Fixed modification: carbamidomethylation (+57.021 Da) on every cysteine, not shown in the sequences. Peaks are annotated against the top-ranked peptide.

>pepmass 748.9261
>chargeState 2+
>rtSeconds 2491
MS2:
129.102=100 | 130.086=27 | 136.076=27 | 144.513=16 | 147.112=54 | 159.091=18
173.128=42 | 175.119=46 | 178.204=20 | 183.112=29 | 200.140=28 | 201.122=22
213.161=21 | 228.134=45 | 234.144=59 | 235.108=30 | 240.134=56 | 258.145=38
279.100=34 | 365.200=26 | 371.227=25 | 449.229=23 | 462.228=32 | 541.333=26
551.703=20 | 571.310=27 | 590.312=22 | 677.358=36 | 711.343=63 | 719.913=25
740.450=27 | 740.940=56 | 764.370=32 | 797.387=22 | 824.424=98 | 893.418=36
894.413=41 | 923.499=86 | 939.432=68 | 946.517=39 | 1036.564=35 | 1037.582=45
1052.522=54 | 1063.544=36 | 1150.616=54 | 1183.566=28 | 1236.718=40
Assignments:
- y1, 147.11
- y2, 234.14
- b6, 711.34
- b7, 824.42
- b8, 923.50
- b9, 1036.56
- b10, 1150.62
- y1-H2O, 129.10
- y1-NH3, 130.09
ID: RVNPEDIVLNLSK
Estimated confidence: 0.98
PTMs: none
Molecular formula: C65H113N19O21
Mass error: +1.2 ppm
Intensity explained: 31%
Cleavages seen: 7 of 12
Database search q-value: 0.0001
Protein: DNA topoisomerase 1 (TOP1, P04786)
Protein positions: 308-320
Taxon: Saccharomyces cerevisiae
Precursor neutral mass: 1495.838 Da

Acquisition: The sample was sourced from Saccharomyces cerevisiae. Experimental condition: method: Orbitrap Fusion Lumos, C-terminal FLAG tag dataset. Proteins were subjected to digestion with trypsin.